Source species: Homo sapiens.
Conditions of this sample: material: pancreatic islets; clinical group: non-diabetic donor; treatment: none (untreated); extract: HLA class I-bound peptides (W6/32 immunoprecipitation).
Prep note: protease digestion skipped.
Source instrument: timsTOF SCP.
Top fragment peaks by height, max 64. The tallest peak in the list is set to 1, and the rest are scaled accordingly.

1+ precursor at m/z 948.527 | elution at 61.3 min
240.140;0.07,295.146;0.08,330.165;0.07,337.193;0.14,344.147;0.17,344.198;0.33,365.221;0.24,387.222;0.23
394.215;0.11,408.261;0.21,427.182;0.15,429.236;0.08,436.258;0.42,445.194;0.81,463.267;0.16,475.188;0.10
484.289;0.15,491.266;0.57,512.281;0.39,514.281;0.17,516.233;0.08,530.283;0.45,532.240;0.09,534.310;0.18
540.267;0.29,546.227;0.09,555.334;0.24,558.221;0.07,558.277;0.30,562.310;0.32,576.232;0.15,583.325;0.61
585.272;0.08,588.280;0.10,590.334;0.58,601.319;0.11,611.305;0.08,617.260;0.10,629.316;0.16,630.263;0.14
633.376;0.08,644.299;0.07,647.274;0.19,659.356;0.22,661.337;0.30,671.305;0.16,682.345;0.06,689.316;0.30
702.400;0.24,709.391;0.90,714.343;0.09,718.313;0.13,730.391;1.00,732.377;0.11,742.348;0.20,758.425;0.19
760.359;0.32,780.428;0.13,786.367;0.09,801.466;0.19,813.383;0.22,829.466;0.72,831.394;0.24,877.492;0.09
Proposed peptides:
1) APAPVFFVT | likely
2) APAPGPAPASL | unlikely
More than one peptide fits the precursor and some of the fragments.
Observed mass: 947.520 Da
Assigned peaks, assuming the first:
709.391	y6
780.428	y7
877.492	y8
240.140	b3
337.193	b4
436.258	b5
583.325	b6
730.391	b7
829.466	b8
408.261	a5
555.334	a6
702.400	a7
801.466	a8
344.198	PVF internal
365.221	PAPV internal
394.215	VFF internal
491.266	PVFF internal
590.334	PVFFV internal
659.356	PAPVFF internal